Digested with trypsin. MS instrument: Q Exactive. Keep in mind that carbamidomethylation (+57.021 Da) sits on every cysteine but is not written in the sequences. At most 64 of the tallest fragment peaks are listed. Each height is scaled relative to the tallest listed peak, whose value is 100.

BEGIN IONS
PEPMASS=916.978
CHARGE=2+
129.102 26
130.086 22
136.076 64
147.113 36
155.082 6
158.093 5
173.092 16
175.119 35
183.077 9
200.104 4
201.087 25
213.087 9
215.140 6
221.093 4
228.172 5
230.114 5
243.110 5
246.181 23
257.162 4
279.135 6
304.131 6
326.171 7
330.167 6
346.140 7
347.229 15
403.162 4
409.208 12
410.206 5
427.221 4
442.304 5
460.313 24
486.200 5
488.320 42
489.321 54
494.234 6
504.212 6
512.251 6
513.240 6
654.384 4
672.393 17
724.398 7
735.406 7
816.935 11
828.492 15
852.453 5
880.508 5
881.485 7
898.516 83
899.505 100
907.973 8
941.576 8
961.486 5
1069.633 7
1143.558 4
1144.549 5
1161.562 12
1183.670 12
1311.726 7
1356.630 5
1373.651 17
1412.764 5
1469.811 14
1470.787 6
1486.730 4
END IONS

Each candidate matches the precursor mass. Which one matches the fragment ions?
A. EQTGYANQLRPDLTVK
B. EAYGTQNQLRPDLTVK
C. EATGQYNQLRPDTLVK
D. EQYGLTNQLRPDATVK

B: EAYGTQNQLRPDLTVK.

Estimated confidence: confident
Fragment assignments: y1-H2O = 129.102, y1-NH3 = 130.086, immonium Y = 136.076, y1 = 147.113, a2 = 173.092, b2-H2O = 183.077, b2 = 201.087, internal PD = 213.087, internal LT = 215.140, internal YG = 221.093, y2-H2O = 228.172, internal TQ = 230.114, internal QN = 243.110, y2 = 246.181, internal PDL = 326.171, internal DLT = 330.167, b3-H2O = 346.140, y3 = 347.229, b4-H2O = 403.162, internal PDLT = 427.221, y4-H2O = 442.304, y4 = 460.313, b5-H2O = 504.212, y6-H2O = 654.384, y6 = 672.393, y13++ = 735.406, y14++ = 816.935, y7 = 828.492, y15++ = 852.453, p-H2O++ = 907.973, y8 = 941.576, y9 = 1069.633, b10-H2O = 1143.558, b10-NH3 = 1144.549, b10 = 1161.562, y10 = 1183.670, y11 = 1311.726, b12-NH3 = 1356.630, b12 = 1373.651, y13 = 1469.811, b13 = 1486.730